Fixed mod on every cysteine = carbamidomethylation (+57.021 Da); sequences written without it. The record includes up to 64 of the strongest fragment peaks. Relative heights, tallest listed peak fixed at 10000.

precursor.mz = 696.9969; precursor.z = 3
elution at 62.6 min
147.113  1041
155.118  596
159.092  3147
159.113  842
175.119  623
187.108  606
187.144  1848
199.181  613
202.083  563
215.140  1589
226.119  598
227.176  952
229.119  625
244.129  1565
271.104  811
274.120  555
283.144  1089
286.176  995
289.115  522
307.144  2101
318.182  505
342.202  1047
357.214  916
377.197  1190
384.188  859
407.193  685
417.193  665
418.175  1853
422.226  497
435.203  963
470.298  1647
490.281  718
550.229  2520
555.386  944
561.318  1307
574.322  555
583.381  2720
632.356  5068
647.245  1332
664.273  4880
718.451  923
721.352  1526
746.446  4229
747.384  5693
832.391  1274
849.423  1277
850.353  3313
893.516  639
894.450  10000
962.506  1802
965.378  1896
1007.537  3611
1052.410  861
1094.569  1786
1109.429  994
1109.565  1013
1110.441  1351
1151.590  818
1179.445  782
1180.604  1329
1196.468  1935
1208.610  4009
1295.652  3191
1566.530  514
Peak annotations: 147.113 (y1+ +K), 307.144 (y2+ +C), 435.203 (y3+ +Q), 550.229 (y4+ +D), 664.273 (y5+ +N), 850.353 (y6+ +W), 965.378 (y7+ +D), 1052.410 (y8+ +S), 1109.429 (y9+ +G), 1196.468 (y10+ +S), 244.129 (b2+ +KD), 357.214 (b3+ +L), 470.298 (b4+ +L), 583.381 (b5+ +L), 746.446 (b6+ +Y), 893.516 (b7+ +F), 417.193 (y3-H2O+), 418.175 (y3-NH3+), 647.245 (y5-NH3+), 1179.445 (y10-NH3+), 226.119 (b2-H2O+), 555.386 (a5+), 718.451 (a6+), 342.202 (int. DLL), 159.092 (imm. W), 1110.441 (y9+ M+1)
Putative peptide: KDLLLYFSGSDWNDQCK
Estimated confidence: very strong, 99%
Mods: only the fixed ones
Intensity explained: 42%
Cleavages seen: 15 of 16
Protein: Thioredoxin family protein (FUT82_13840, A0A0B7GT42)
Residues whose order the peaks leave open: K1-D2
Probable second peptide in the scan: VSGGSLFDAAIAMR (2+, m/z 697.86): 175.119 (y1+), 187.108 (b2+), 377.197 (y3+), 490.281 (y4+), 561.318 (y5+), 632.356 (y6+), 747.384 (y7+), 894.450 (y8+), 1007.537 (y9+), 1094.569 (y10+), 1151.590 (y11+), 1208.610 (y12+)

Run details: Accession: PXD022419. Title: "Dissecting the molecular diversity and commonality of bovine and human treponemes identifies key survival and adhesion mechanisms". Conditions of this sample: organism: Treponema phagedenis; material: cell pellet. The proteins had been digested by trypsin. Mass spectrometer: Q Exactive.